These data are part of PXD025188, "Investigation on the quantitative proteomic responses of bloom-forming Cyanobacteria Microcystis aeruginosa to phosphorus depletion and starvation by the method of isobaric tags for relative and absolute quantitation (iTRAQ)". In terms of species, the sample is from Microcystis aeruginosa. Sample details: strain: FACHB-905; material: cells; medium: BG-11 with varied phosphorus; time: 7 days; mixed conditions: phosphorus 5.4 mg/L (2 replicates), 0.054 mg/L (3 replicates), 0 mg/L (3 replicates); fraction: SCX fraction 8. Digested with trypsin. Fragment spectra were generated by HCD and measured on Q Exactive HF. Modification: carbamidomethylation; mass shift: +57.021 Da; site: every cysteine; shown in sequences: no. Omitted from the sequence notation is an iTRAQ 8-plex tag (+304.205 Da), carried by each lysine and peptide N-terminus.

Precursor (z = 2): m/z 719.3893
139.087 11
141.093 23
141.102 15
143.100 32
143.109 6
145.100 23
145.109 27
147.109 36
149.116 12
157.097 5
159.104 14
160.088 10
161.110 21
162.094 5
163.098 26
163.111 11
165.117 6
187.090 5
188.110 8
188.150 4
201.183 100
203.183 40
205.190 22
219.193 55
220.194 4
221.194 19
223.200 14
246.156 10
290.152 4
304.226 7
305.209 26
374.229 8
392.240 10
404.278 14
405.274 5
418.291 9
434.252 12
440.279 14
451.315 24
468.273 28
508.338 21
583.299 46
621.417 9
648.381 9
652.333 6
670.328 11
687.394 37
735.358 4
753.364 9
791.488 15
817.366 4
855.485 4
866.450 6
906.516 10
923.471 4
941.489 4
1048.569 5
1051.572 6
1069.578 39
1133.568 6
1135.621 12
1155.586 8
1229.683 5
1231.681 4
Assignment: YDSM[Oxidation]LGK
Reliability: 0.90
Mods: oxidation on M4; Molecular formula: C49[13C]14H104N14[15N]2O19S; Calculated mass: 1436.7795 Da; Mass error: -10.7 ppm; Explained intensity: 27%; Bonds covered: 6 of 6; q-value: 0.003; Protein match: Glyceraldehyde-3-phosphate dehydrogenase (MAE_25030, B0JHH3); Taxon: Microcystis aeruginosa; Precursor neutral mass: 1436.764 Da; Order not fixed by the main ion series: none
Ion assignments:
139.087 11 ?
141.093 23 ?
141.102 15 ?
143.100 32 ?
143.109 6 ?
145.100 23 ?
145.109 27 ?
147.109 36 ?
149.116 12 ?
157.097 5 ?
159.104 14 ?
160.088 10 ?
161.110 21 ?
162.094 5 ?
163.098 26 ?
163.111 11 ?
165.117 6 ?
187.090 5 ?
188.110 8 ?
188.150 4 ?
201.183 100 ?
203.183 40 ?
205.190 22 ?
219.193 55 ?
220.194 4 ?
221.194 19 ?
223.200 14 ?
246.156 10 ?
290.152 4 ?
304.226 7 ?
305.209 26 tag ion
374.229 8 ?
392.240 10 ?
404.278 14 ?
405.274 5 ?
418.291 9 ?
434.252 12 ?
440.279 14 a1
451.315 24 y1
468.273 28 b1
508.338 21 y2
583.299 46 b2
621.417 9 y3
648.381 9 ?
652.333 6 ?
670.328 11 b3
687.394 37 parent-CH4SO++
735.358 4 ?
753.364 9 b4-CH4SO
791.488 15 y5-CH4SO
817.366 4 b4
855.485 4 y5
866.450 6 b5-CH4SO
906.516 10 y6-CH4SO
923.471 4 b6-CH4SO
941.489 4 ?
1048.569 5 ?
1051.572 6 ?
1069.578 39 ?
1133.568 6 ?
1135.621 12 ?
1155.586 8 ?
1229.683 5 ?
1231.681 4 ?